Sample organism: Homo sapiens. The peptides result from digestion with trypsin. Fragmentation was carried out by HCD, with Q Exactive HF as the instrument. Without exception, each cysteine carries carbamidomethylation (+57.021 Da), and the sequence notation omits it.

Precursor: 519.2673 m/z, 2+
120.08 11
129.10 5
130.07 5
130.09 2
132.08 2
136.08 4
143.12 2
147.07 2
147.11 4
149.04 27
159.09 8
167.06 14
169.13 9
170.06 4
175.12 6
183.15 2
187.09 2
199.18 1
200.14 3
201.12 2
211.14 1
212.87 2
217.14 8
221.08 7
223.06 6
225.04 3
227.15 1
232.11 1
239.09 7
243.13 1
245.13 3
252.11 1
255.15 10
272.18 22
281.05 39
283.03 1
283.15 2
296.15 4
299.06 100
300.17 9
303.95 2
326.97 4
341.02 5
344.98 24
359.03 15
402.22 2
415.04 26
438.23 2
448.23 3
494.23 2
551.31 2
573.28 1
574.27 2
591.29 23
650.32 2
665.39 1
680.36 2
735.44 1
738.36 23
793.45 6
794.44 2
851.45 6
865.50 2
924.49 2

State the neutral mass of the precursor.
1036.520 Da, from (m/z − 1.00728) × 2.

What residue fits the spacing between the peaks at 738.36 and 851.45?
Measured gap 113.09 versus residue mass 113.08: a match to leucine or isoleucine (L/I).

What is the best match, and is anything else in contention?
{"WLFPTSMR": "confident"}

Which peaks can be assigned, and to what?
738.36 y6
591.29 y5
272.18 a2
120.08 imm(F)
300.17 b2
159.09 imm(W)
851.45 y7
175.12 y1
296.15 y5++
494.23 y4
574.27 y5-NH3
573.28 y5-H2O